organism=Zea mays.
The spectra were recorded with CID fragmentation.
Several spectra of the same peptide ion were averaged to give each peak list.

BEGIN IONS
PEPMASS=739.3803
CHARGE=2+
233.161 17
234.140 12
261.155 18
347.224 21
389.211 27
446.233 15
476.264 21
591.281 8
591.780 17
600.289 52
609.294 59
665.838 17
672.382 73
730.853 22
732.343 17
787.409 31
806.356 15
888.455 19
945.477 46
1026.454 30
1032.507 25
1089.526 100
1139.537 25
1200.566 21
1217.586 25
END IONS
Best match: FLQGSGTDPVEISK [99%]
Mods: none
Calculated monoisotopic mass: 1476.7460 Da
Bond coverage: 11 of 13
Order not shown by the fragments: P9-V10, S13-K14
Peak identities: 233.161 (a2); 234.140 (y2); 261.155 (b2); 347.224 (y3); 389.211 (b3); 446.233 (b4); 476.264 (y4); 600.289 (y12-H2O^2+); 609.294 (y12^2+); 665.838 (y13^2+); 672.382 (y6); 730.853 (prec-NH3^2+); 787.409 (y7); 806.356 (b8); 888.455 (y8); 945.477 (y9); 1032.507 (y10); 1089.526 (y11); 1200.566 (y12-NH3); 1217.586 (y12)